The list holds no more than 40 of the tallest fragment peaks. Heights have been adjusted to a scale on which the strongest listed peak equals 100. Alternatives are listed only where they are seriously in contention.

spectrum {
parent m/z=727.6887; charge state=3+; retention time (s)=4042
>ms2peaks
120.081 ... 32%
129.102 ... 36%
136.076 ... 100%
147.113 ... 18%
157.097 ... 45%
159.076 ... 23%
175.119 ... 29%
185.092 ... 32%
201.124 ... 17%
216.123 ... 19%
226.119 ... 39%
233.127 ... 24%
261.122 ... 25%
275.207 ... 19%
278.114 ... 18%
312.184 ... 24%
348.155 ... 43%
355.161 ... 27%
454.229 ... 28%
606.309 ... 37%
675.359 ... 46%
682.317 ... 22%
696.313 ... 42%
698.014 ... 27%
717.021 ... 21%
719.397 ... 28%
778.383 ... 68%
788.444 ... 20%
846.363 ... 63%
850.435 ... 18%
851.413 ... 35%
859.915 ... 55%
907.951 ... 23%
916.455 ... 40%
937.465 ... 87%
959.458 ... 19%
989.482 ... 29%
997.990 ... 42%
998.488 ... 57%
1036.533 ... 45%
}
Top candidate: DAPQEVYNDIVSMISEDKK
How sure: 0.90
Modifications: none
Molecular formula: C93H149N23O35S
Taxon: Homo sapiens
Precursor neutral mass: 2180.044 Da
Fragment ions: 129.102 is y(1)-H2O, 136.076 is Y immonium, 147.113 is y(1), 159.076 is a(2), 275.207 is y(2), 355.161 is internal-PQE, 454.229 is internal-PQEV, 606.309 is y(5), 719.397 is y(6), 850.435 is y(7), 937.465 is y(8), 989.482 is y(17)-NH3²⁺, 997.990 is y(17)²⁺, 998.488 is y(17)²⁺ M+1, 1036.533 is y(9)

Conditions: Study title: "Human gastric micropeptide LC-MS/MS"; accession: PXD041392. The origin of the sample is Homo sapiens. Conditions of this sample: extract: 3-10 kDa ultrafiltration fraction. The sample was digested using trypsin. Instrument used: Orbitrap Fusion Lumos. Fragmentation used: HCD.